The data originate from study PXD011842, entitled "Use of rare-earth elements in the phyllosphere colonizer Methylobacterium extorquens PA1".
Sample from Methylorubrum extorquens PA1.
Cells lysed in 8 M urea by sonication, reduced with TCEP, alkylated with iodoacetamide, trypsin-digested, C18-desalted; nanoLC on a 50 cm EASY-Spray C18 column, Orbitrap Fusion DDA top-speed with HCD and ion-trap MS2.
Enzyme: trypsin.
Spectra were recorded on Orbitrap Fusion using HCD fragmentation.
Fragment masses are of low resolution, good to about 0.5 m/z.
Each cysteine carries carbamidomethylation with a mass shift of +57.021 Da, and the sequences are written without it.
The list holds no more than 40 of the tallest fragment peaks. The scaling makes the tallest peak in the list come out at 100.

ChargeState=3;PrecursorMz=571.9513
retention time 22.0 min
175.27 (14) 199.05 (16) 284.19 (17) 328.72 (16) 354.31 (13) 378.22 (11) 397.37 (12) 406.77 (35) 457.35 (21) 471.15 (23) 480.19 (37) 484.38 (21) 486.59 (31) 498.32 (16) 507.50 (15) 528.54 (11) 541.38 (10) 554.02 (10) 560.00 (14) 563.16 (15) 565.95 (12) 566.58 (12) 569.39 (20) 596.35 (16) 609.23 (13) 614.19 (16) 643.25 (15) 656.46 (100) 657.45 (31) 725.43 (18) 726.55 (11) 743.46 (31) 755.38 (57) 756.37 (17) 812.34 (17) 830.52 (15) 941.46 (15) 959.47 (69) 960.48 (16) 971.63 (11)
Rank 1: EGRSPSESEVSATLHK
Confidence: 99%
Modified residues: none
Calculated mass: 1712.8329 Da
Matched intensity: 77%
Backbone bonds with an ion: 10 of 15
Measured neutral mass: 1712.832 Da
Order not fixed by the main ion series: E1-S4, P5-S6, H15-K16
Peak annotations: 656.46 -> y6, 959.47 -> b9, 755.38 -> y7, 480.19 -> b9 2+, 406.77 -> b8-H2O 2+, 743.46 -> b7, 657.45 -> y6 isotope, 486.59 -> y9 2+, 569.39 -> y5, 725.43 -> b7-H2O, 284.19 -> y2, 812.34 -> b8-H2O, 756.37 -> y7 isotope, 960.48 -> b9 isotope, 328.72 -> y6 2+, 596.35 -> b6-H2O, 614.19 -> b6, 498.32 -> y4, 643.25 -> y12 2+, 941.46 -> b9-H2O, 830.52 -> b8, 609.23 -> b12 2+, 397.37 -> y3, 565.95 -> parent-H2O 3+, 378.22 -> y7 2+, 726.55 -> b7-H2O isotope, 971.63 -> y9